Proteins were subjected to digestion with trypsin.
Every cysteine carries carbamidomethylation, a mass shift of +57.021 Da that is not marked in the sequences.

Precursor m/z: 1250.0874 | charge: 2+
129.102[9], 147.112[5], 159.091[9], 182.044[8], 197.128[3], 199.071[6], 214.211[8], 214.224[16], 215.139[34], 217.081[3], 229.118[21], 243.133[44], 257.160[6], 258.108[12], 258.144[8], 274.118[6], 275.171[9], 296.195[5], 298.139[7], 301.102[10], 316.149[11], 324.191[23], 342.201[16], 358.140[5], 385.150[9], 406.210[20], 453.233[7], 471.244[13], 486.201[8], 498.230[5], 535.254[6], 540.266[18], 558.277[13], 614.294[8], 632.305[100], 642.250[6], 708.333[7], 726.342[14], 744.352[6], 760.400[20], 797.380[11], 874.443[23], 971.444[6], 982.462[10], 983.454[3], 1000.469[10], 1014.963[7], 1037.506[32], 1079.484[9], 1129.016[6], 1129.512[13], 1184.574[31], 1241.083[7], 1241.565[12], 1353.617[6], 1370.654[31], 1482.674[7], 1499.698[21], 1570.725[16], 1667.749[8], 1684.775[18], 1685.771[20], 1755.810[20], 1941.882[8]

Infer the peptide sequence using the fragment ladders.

With a charge of 2+, the precursor at m/z 1250.0874 amounts to 2498.160 Da as a neutral molecule.

With water plus a proton (19.018) as the starting point, the y ladder from the C-terminus reads:
y1 147.112: +128.094 = K
y2 275.171: +128.059 = Q
y3 406.210: +131.039 = M
y4 535.254: +129.044 = E
y5 632.305: +97.051 = P
y6 760.400: +128.095 = K
y7 874.443: +114.043 = N
y8 1037.506: +163.063 = Y
y9 1184.574: +147.068 = F
y10 1370.654: +186.080 = W
y11 1499.698: +129.044 = E
y12 1570.725: +71.027 = A
y13 1684.775: +114.050 = N
y14 1755.810: +71.035 = A
y15 1941.882: +186.072 = W
The whole peptide (MH+) lies 557.29 above the last y ion, matching an unread stretch

In the b series, reading runs from the N-terminus and begins at a proton (1.007):
b2 243.133: +242.126 = possibly E + L/I, or K + N
b3 342.201: +99.068 = V
b4 471.244: +129.043 = possibly E
b5 558.277: +87.033 = S
b6 744.352: +186.075 = W
b 1000.469: +256.117 = possibly Q + Q
b 1129.512: +129.043 = E

These singly charged ions give only part of the sequence: [242.126]V[129.043]SWANAEWFYNKPEMQK.

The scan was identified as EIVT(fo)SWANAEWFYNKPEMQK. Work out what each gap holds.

EI weighs 242.127, for the gap of 242.126.
T(fo) weighs 129.043, for the gap of 129.043.
Calculated mass 2498.158 Da; observed 2498.160 Da.

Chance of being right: 90%
Peak assignments: 632.305 -> y5, 243.133 -> b2, 215.139 -> a2, 1037.506 -> y8, 1184.574 -> y9, 1370.654 -> y10, 874.443 -> y7, 324.191 -> b3-18, 1499.698 -> y11, 229.118 -> internal VT(fo), 1685.771 -> y13 isotope, 760.400 -> y6, 1755.810 -> y14, 406.210 -> y3, 540.266 -> b5-18, 1684.775 -> y13, 1570.725 -> y12, 342.201 -> b3, 726.342 -> b6-18, 471.244 -> b4, 1129.512 -> b10, 558.277 -> b5, 1241.565 -> parent-17^2, 797.380 -> b7-18, 316.149 -> internal VT(fo)S, 982.462 -> b9-18, 1000.469 -> b9, 275.171 -> y2, 159.091 -> Imm-W, 129.102 -> y1-18, 1079.484 -> y17^2, 486.201 -> internal PEMQ, 1941.882 -> y15, 1667.749 -> y13-17, 614.294 -> y5-18, 258.144 -> y2-17, 453.233 -> b4-18, 1482.674 -> y11-17, 298.139 -> internal VT(fo)S-18, 1241.083 -> parent-18^2, 1014.963 -> y16^2, 971.444 -> y15^2, 199.071 -> internal T(fo)S-18, 744.352 -> b6, 274.118 -> internal SW, 1129.016 -> y18^2, 257.160 -> y2-18, 1353.617 -> y10-17, 535.254 -> y4, 147.112 -> y1, 358.140 -> internal PEM, 217.081 -> internal T(fo)S